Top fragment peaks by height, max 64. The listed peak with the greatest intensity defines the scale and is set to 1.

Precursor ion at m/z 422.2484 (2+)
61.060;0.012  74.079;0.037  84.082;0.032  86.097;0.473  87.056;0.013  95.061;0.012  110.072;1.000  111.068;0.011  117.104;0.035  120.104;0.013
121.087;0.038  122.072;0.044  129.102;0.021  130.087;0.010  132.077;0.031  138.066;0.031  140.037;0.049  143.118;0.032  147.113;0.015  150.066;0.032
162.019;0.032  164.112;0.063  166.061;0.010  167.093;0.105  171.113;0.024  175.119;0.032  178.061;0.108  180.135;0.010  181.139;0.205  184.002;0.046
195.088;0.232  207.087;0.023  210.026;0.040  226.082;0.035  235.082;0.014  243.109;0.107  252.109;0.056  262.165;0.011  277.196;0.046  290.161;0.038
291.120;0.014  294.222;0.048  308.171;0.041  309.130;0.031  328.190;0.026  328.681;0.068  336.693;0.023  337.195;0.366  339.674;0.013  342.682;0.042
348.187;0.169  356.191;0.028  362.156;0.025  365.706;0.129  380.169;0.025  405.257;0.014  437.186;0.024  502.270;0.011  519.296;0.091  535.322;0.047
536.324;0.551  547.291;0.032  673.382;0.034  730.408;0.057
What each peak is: y1 +R[+6.0201] (181.139); y2 +L (294.222); y4 +NQ (536.324); b3 +HVA (308.171); y1-17 (164.112); y2-17 (277.196); y3-17 (405.257); y4-17 (519.296); b3-18 (290.161); int VA-28 (143.118); int VA (171.113); int NQ (243.109); int NQL (356.191); L/I immonium (86.097); N immonium (87.056); H immonium (110.072)
Peptide: HVANQLR[+6.0201] (80%)
Observed mass: 842.482 Da

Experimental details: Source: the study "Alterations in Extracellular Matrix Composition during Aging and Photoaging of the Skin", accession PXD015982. This one is from Homo sapiens. Conditions of this sample: material: skin, forearm (sun-exposed); extract: cellular fraction (NaCl/CHAPS). Protein cleavage by trypsin. The spectra were recorded on LTQ Orbitrap Velos.